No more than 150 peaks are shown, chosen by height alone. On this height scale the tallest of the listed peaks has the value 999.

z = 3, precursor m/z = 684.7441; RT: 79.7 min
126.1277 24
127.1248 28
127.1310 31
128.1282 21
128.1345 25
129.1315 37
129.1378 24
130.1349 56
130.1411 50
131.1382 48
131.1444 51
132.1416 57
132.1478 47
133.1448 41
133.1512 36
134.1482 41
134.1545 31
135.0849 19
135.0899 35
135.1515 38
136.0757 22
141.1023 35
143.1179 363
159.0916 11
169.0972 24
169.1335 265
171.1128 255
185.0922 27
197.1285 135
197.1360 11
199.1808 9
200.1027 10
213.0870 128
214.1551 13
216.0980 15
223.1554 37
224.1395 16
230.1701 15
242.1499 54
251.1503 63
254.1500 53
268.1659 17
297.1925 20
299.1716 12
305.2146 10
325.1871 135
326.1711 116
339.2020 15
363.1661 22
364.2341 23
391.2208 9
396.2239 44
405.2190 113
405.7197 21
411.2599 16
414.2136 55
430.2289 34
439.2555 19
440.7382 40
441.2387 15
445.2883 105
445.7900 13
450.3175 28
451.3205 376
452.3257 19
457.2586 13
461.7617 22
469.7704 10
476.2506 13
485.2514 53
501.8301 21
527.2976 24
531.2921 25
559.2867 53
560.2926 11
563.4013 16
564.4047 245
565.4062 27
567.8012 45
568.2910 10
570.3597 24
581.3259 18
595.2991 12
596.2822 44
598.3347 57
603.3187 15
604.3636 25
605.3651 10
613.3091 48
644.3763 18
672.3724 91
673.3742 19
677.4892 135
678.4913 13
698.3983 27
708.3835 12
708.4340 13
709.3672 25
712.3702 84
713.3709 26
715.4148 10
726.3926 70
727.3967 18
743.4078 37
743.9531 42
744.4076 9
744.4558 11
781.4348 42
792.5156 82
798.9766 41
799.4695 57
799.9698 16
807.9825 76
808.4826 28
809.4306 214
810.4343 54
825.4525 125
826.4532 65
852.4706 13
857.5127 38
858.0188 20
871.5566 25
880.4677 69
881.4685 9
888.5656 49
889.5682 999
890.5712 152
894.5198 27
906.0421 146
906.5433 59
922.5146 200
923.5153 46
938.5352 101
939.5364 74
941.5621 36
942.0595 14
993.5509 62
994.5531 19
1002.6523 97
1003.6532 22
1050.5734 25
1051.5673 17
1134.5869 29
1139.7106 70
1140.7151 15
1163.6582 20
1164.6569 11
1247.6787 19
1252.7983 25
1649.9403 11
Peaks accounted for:
- y5, 889.5682
- y1, 451.3205
- a2, 143.1179
- internal PV-CO, 169.1335
- b2, 171.1128
- y2, 564.4047
- y5 M+1, 890.5712
- y13++, 906.0421
- internal PVQ, 325.1871
- y3, 677.4892
- internal PV, 197.1285
- internal PD, 213.0870
- internal IPD, 326.1711
- y5++, 445.2883
- y6, 1002.6523
- internal PVQAYL, 672.3724
- y4, 792.5156
- y11++, 807.9825
- y7, 1139.7106
- internal LH, 251.1503
- y13++ M+1, 906.5433
- y11-NH3++, 799.4695
- reporter ion, 132.1416
- reporter ion, 130.1349
- internal YLH, 414.2136
- b3, 242.1499
- internal PVQAY, 559.2867
- internal AYLH, 485.2514
- reporter ion, 131.1444
- reporter ion, 130.1411
- reporter ion, 131.1382
- reporter ion, 132.1478
- internal APVQ, 396.2239
- y10++, 743.9531
- reporter ion, 134.1482
- reporter ion, 133.1448
- y11-H2O++, 798.9766
- reporter ion, 135.1515
- y12++, 857.5127
- reporter ion, 129.1315
- internal LH-CO, 223.1554
- reporter ion, 133.1512
- y14++, 941.5621
- internal AP-CO, 141.1023
- reporter ion, 134.1545
- reporter ion, 127.1310
- reporter ion, 127.1248
- y11++ M+1, 808.4826
- internal PD-CO, 185.0922
- y2 M+1, 565.4062
- b10, 1050.5734
- y8, 1252.7983
- reporter ion, 128.1345
- y5-H2O, 871.5566
- y13+++, 604.3636
- internal YLHI, 527.2976
- internal AP, 169.0972
- reporter ion, 129.1378
- y7++, 570.3597
- reporter ion, 126.1277
- internal LHI, 364.2341
- y6 M+1, 1003.6532
- immonium Y, 136.0757
- internal QAY, 363.1661
- y6++, 501.8301
- reporter ion, 128.1282
- b11, 1163.6582
- y12++ M+1, 858.0188
- y1 M+1, 452.3257
- internal PVQAYL M+1, 673.3742
- internal IPDI, 439.2555
- internal APV, 268.1659
- b3-H2O, 224.1395
- y11-NH3++ M+1, 799.9698
- y7 M+1, 1140.7151
- b4, 339.2020
- y14++ M+1, 942.0595
- y3 M+1, 678.4913
- y9++, 708.4340
- y5++ M+1, 445.7900
- internal QAYL, 476.2506
- a3, 214.1551
- internal VQA, 299.1716
- y10++ M+1, 744.4558
- b11 M+1, 1164.6569
- internal PVQAY M+1, 560.2926
- internal QA, 200.1027
- whole tag, 305.2146
Peptide candidates:
1. GLAPVQAYLHIPDIIK[TMTpro] | 0.99
Modified residues: a TMTpro tag on K16 | Molecular formula: C91[13C]7H159N21[15N]2O24 | Calculated monoisotopic mass: 2051.2104 Da | Mass error: +0.0 ppm | Bonds covered: 14 of 15 | Stretches of unproven order: G1-L2

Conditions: Material from Mus musculus was analysed. Sample conditions: extract: streptavidin-enriched biotinylated proteins; fraction: fraction 7. Protease used: trypsin. Ion dissociation was performed by HCD.